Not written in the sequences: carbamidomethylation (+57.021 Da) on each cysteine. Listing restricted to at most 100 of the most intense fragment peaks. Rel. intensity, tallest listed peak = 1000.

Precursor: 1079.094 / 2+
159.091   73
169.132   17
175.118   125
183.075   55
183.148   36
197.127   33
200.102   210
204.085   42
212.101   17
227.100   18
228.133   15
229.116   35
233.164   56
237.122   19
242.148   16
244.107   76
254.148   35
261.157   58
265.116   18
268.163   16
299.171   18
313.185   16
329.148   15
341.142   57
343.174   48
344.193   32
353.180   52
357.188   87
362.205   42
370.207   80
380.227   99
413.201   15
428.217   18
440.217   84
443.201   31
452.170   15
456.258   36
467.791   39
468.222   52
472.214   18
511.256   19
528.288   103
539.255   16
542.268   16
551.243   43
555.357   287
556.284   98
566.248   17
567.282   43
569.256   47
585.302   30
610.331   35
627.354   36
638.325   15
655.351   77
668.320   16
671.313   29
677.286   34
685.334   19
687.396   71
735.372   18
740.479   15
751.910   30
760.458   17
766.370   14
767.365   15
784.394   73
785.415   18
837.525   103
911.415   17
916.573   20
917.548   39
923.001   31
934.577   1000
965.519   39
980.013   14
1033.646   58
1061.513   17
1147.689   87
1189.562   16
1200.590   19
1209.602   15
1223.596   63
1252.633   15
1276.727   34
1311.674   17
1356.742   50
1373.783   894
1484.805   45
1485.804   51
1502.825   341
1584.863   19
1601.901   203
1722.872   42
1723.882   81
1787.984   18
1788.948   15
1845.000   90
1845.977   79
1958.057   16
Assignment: AQIGWVEPENVPPGKPGLLR [99%]
Formula: C99H157N27O27 | Monoisotopic mass: 2156.1742 Da | From protein: Protein fucoxanthin chlorophyll a/c protein (Lhcx2, B7FR60) | Species: Phaeodactylum tricornutum | Observed mass: 2156.173 Da | Order not shown by the fragments: A1-Q2, G14-K15, P16-L19
Peak identities:
y9 934.577
y13 1373.783
y14 1502.825
y5 555.357
b2 200.102
y15 1601.901
y1 175.118
y8 837.525
a5 528.288
int(PPGK) 380.227
b5 556.284
y17 1845.000
y11 1147.689
int(IGW) 357.188
b4 370.207
b6 655.351
int(GW) 244.107
b7 784.394
Imm-W 159.091
y13++ 687.396
b11 1223.596
y10 1033.646
int(PEN) 341.142
b2-NH3 183.075
b4-NH3 353.180
y14-NH3 1485.804
y13-NH3 1356.742
int(GWV) 343.174
y14-H2O 1484.805
y9-NH3 917.548
a6 627.354
int(IGWV) 456.258
int(VE) 229.116
y12 1276.727
int(VP) 197.127
y17++ 923.001
y14++ 751.910
y15-NH3 1584.863
int(EP) 227.100
int(GWVE) 472.214
y16 1787.984
int(QIG) 299.171
int(VP-CO) 169.132
b3 313.185
int(QI) 242.148
int(PGL) 268.163
b5-NH3 539.255
y18 1958.057
y7 740.479
b7-NH3 767.365
b6-NH3 638.325

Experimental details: Organism(s): Phaeodactylum tricornutum. Sample details: material: cells. Protease: trypsin. Measured on Q Exactive Plus.